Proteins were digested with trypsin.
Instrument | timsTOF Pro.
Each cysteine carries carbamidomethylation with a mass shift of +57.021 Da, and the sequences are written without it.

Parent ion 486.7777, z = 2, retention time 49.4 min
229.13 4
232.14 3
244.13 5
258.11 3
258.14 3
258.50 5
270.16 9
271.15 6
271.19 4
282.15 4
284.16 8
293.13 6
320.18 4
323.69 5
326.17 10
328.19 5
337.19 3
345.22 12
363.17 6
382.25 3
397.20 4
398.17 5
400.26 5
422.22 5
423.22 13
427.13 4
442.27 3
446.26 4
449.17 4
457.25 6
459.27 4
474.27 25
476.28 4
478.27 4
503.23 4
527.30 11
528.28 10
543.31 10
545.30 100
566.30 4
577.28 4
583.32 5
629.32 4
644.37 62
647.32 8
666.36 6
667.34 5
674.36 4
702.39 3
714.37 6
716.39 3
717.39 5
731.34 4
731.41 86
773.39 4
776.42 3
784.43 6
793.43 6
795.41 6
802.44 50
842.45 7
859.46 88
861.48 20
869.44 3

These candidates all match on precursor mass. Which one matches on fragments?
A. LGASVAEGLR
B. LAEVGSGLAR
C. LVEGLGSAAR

A, peptide LGASVAEGLR. Compare the matched b and y ions: 7 for A, 1 for B and 1 for C.

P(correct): 0.99
Peak identities:
545.30 → y5
859.46 → y9
731.41 → y7
644.37 → y6
802.44 → y8
474.27 → y4
345.22 → y3
527.30 → y5-H2O
528.28 → y5-NH3
784.43 → y8-H2O
714.37 → y7-NH3
667.34 → b8-H2O
328.19 → y3-NH3
258.11 → internal-AEG